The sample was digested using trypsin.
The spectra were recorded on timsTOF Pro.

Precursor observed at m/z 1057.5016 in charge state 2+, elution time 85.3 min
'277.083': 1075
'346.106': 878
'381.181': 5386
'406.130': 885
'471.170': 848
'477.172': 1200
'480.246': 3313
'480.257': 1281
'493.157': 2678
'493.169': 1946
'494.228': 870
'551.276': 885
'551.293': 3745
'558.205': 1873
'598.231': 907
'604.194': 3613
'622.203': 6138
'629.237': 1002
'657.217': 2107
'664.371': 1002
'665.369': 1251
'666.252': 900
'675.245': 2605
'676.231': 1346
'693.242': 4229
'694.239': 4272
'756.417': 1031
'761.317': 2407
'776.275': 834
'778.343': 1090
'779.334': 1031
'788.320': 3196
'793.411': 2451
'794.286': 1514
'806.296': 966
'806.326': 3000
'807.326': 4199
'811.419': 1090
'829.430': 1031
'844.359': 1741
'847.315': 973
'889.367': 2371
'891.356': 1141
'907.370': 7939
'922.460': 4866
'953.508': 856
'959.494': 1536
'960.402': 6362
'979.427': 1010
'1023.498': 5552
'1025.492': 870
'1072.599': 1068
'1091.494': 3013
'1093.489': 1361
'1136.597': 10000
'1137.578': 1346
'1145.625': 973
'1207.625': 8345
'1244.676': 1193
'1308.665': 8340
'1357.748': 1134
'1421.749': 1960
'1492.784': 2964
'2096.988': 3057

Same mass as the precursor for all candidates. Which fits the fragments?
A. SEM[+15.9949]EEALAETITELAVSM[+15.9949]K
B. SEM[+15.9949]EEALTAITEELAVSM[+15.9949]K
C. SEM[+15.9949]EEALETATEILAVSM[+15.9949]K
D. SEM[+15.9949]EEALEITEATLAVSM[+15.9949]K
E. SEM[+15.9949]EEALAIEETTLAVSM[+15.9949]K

B fits best. Ion types: b and y; matched: 13 for A, 19 for B, 12 for C, 12 for D and 12 for E.

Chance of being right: 99%
Matched peaks: internal EM[+15.9949] (277.083), b(3)-H2O (346.106), y(3) (381.181), internal EM[+15.9949]E (406.130), y(4) (480.246), b(4) (493.157), y(5) (551.293), b(5)-CH4SO (558.205), b(5)-H2O (604.194), b(5) (622.203), y(6) (664.371), b(6) (693.242), b(7)-H2O (788.320), y(7) (793.411), b(7) (806.326), y(15) 2+ (811.419), b(8)-H2O (889.367), b(8) (907.370), y(8) (922.460), b(9)-H2O (960.402), y(9) (1023.498), b(10) (1091.494), y(10) (1136.597), y(11) (1207.625), y(12)-CH4SO (1244.676), y(12) (1308.665), y(13) (1421.749), y(14) (1492.784)